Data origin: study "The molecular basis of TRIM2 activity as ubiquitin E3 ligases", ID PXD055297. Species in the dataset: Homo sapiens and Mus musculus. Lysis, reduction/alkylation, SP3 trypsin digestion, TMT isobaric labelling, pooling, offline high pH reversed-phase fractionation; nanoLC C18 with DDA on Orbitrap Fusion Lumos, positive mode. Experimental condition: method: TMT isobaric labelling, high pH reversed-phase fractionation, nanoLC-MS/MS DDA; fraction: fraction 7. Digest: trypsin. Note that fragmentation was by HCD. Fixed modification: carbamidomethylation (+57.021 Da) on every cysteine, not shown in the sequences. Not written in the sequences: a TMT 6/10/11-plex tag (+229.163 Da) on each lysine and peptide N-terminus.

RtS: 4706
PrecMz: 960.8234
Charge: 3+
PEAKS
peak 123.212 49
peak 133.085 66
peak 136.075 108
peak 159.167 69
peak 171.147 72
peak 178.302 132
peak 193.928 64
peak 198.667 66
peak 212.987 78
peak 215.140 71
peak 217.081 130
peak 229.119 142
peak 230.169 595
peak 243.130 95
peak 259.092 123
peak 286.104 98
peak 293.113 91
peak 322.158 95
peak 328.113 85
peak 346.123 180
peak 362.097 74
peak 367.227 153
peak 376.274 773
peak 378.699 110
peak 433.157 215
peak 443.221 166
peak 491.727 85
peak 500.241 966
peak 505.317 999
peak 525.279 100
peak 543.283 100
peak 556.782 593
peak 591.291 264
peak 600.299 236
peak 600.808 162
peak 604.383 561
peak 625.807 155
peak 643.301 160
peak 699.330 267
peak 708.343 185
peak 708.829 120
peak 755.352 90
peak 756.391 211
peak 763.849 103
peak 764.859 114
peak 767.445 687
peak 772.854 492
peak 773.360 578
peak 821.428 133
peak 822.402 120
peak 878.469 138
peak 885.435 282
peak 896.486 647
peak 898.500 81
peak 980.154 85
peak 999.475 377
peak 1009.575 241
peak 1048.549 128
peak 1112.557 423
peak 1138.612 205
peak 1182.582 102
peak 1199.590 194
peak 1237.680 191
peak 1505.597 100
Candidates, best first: {"HM(+15.99)ELENISSEEVVELEYVEK": "secure, 99%"}
Modified residues: oxidation on M2
Molecular formula: C120[13C]8H204N26[15N]2O44S
Error: -1.1 ppm
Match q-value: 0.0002
Protein match: Ribosome biogenesis protein WDR12 (Wdr12, Q9JJA4)
Residues whose order the peaks leave open: M2-E3, S9-E10
Labelled peaks:
376.27 → y1
505.32 → y2
604.38 → y3
767.45 → y4
896.49 → y5
1009.58 → y6
1138.61 → y7
1237.68 → y8
367.23 → b1
643.30 → b3
322.16 → b3(2+)
756.39 → b4
378.70 → b4(2+)
885.44 → b5
443.22 → b5(2+)
999.48 → b6
500.24 → b6(2+)
1112.56 → b7
556.78 → b7(2+)
1199.59 → b8
600.30 → b8(2+)
708.34 → b10(2+)
772.85 → b11(2+)
822.40 → b12(2+)
878.47 → y5-18
821.43 → b5-64
491.73 → b6-17(2+)
1182.58 → b8-17
591.29 → b8-18(2+)
699.33 → b10-18(2+)
763.85 → b11-18(2+)
217.08 → internal-SE
229.12 → internal-EV
259.09 → internal-EE
293.11 → internal-EY
328.11 → internal-SEE-18
346.12 → internal-SEE
433.16 → internal-SSEE
136.08 → immonium Y
230.17 → whole tag
773.36 → b11(2+) iso1